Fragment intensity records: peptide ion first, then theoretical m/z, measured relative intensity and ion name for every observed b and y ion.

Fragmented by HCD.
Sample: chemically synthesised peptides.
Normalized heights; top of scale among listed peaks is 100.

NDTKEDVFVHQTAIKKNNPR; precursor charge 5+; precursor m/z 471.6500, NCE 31
136.59 1 y(2)++
175.12 10 y(1)+
230.08 6 b(2)+
230.11 1 b(4)++
272.17 37 y(2)+
290.52 1 y(7)+++
314.19 3 y(8)+++
314.68 12 y(5)++
378.73 14 y(6)++
386.21 4 y(3)+
390.56 1 y(10)+++
435.27 10 y(7)++
436.25 90 y(11)+++
469.27 58 y(12)+++
470.79 8 y(8)++
475.22 2 b(8)++
500.26 25 y(4)+
518.30 100 y(13)+++
521.31 19 y(9)++
551.32 17 y(14)+++
585.34 29 y(10)++
589.66 9 y(15)+++
628.35 20 y(5)+
632.67 13 y(16)+++
653.87 42 y(11)++
675.37 3 y(17)+++
703.29 3 b(6)+
703.40 9 y(12)++
756.45 7 y(6)+
776.94 7 y(13)++
826.47 1 y(14)++
869.53 2 y(7)+
883.99 1 y(15)++
940.57 1 y(8)+
1041.62 3 y(9)+
1169.67 1 y(10)+

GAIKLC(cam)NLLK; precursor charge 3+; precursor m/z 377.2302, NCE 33
129.07 34 b(2)+
147.11 100 y(1)+
260.20 39 y(2)+
373.28 16 y(3)+
444.77 40 y(7)++
487.32 19 y(4)+
647.35 29 y(5)+
760.44 67 y(6)+
888.53 13 y(7)+

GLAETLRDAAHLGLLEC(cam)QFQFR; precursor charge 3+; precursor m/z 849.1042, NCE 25
242.15 16 b(3)+
322.19 11 y(2)+
450.25 8 y(3)+
568.30 95 b(11)++
597.31 14 y(4)+
624.84 75 b(12)++
653.35 79 b(13)++
705.86 24 y(11)++
709.89 100 b(14)++
725.37 13 y(5)+
766.43 59 b(15)++
774.39 27 y(12)++
830.95 47 b(16)++
845.43 13 y(14)++
856.45 11 b(8)+
885.40 40 y(6)+
975.00 16 b(18)++
998.53 31 b(10)+
1014.45 53 y(7)+
1112.56 18 b(20)++
1127.53 34 y(8)+
1135.59 13 b(11)+
1152.58 16 y(19)++
1297.64 45 y(10)+
1410.72 12 y(11)+

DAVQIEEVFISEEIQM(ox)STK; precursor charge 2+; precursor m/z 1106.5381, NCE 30
147.11 12 y(1)+
187.07 63 b(2)+
248.16 7 y(2)+
286.14 100 b(3)+
335.19 34 y(3)+
414.20 94 b(4)+
482.23 46 y(4)+
527.28 49 b(5)+
610.29 30 y(5)+
656.33 26 b(6)+
723.37 31 y(6)+
785.37 41 b(7)+
852.41 13 y(7)+
884.44 33 b(8)+
981.46 13 y(8)+
1031.50 14 b(9)+
1068.49 88 y(9)+
1181.57 41 y(10)+
1328.64 47 y(11)+

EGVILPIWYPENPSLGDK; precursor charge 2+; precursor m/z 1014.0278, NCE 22
286.14 8 b(3)+
319.16 2 y(3)+
399.22 24 b(4)+
512.31 39 b(5)+
616.33 3 y(6)+
722.44 8 b(7)+
758.38 35 y(13)++
814.92 16 y(14)++
871.46 3 y(15)++
908.52 4 b(8)+
956.47 27 y(9)+
1071.59 13 b(9)+
1119.53 18 y(10)+
1305.61 16 y(11)+
1418.70 3 y(12)+
1515.75 100 y(13)+
1628.83 8 y(14)+

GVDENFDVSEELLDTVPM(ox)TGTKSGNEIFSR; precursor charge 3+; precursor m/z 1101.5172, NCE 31
157.10 21 b(2)+
175.12 35 y(1)+
262.15 14 y(2)+
272.12 51 b(3)+
401.17 17 b(4)+
409.22 15 y(3)+
515.21 15 b(5)+
522.30 14 y(4)+
648.83 16 y(12)++
662.28 16 b(6)+
722.35 9 y(13)++
770.87 100 y(14)++
777.30 12 b(7)+
820.41 16 y(15)++
822.41 27 y(7)+
876.37 13 b(8)+
909.44 41 y(8)+
928.45 17 y(17)++
984.99 12 y(18)++
1041.53 12 y(19)++
1138.59 17 y(10)+
1195.61 29 y(11)+
1296.65 18 y(12)+
1540.74 51 y(14)+
1639.81 8 y(15)+

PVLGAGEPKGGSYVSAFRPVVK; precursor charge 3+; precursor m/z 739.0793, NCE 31
147.11 16 y(1)+
173.13 4 y(3)++
197.13 76 b(2)+
246.18 4 y(2)+
310.21 20 b(3)+
367.23 7 b(4)+
438.27 7 b(5)+
442.30 6 y(4)+
452.27 4 y(8)++
501.81 3 y(9)++
624.34 16 b(7)+
683.88 6 y(13)++
745.47 10 y(6)+
796.45 64 y(15)++
809.42 11 b(17)++
887.47 5 b(18)++
889.48 28 y(17)++
903.54 33 y(8)+
925.00 12 y(18)++
953.51 82 y(19)++
985.53 8 b(20)++
1002.61 10 y(9)+
1010.05 100 y(20)++
1035.06 14 b(21)++
1059.59 15 y(21)++
1366.75 10 y(13)+
1591.90 4 y(15)+

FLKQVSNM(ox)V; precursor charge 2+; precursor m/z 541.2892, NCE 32
118.09 14 y(1)+
261.16 58 b(2)+
265.12 92 y(2)+
352.21 4 b(6)++
379.16 19 y(3)+
389.25 16 b(3)+
409.23 27 b(7)++
466.20 19 y(4)+
482.75 36 b(8)++
517.31 58 b(4)+
565.27 5 y(5)+
616.38 62 b(5)+
693.32 5 y(6)+
703.41 22 b(6)+
817.46 65 b(7)+
821.42 100 y(7)+
934.50 17 y(8)+
964.49 11 b(8)+